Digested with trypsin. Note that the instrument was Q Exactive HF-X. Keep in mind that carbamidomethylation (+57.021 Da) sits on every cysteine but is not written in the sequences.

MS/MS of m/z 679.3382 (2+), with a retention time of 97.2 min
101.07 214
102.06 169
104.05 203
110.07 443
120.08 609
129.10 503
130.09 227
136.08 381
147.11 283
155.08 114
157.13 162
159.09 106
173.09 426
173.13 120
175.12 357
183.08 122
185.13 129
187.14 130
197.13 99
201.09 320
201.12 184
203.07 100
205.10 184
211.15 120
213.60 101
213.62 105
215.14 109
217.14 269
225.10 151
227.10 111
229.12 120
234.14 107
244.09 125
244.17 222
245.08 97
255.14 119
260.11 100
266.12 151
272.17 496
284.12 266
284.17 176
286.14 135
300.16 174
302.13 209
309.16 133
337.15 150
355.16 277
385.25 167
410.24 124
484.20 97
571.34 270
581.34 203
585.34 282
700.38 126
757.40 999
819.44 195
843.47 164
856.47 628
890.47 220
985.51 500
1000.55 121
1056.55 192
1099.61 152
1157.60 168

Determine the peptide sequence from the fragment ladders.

Precursor m/z 679.3382 at 2+ works out to 1356.662 Da neutral mass.

Starting from water plus a proton (19.018), the y series reads from the C-terminus:
y1 175.12: +156.10 = R
y2 272.17: +97.05 = P
y3 385.25: +113.08 = L/I
y4 571.34: +186.09 = W
y5 700.38: +129.04 = E
y6 757.40: +57.02 = G
y7 856.47: +99.07 = V
y8 985.51: +129.04 = E
y9 1056.55: +71.04 = A
y10 1157.60: +101.05 = T
Remaining mass between the last y ion and MH+: 200.07 = a gap that may be A + E (this step gives no order)

b series | from N-terminus | start H+ (1.007):
b2 201.09: +200.08 = a gap that may be A + E (this step gives no order)
b3 302.13: +101.04 = T

From these steps alone: [gap 200.08]TAEVGEWLPR. Leu and Ile weigh the same, so both are written L.

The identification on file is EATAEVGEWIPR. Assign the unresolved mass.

EA weighs 200.080, for the gap of 200.08.
The peptide's calculated mass is 1356.667 Da.

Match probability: 99%
Assignments: 102.06 [a1] | 159.09 [W immonium] | 173.09 [a2] | 175.12 [y1] | 183.08 [b2-H2O] | 201.09 [b2] | 201.12 [int. EV-CO] | 211.15 [int. IP] | 229.12 [int. EV] | 255.14 [y2-NH3] | 272.17 [y2] | 284.12 [b3-H2O] | 286.14 [int. EVG] | 300.16 [int. AEV] | 302.13 [b3] | 355.16 [b4-H2O] | 385.25 [y3] | 484.20 [b5-H2O] | 571.34 [y4] | 700.38 [y5] | 757.40 [y6] | 856.47 [y7] | 985.51 [y8] | 1056.55 [y9] | 1157.60 [y10]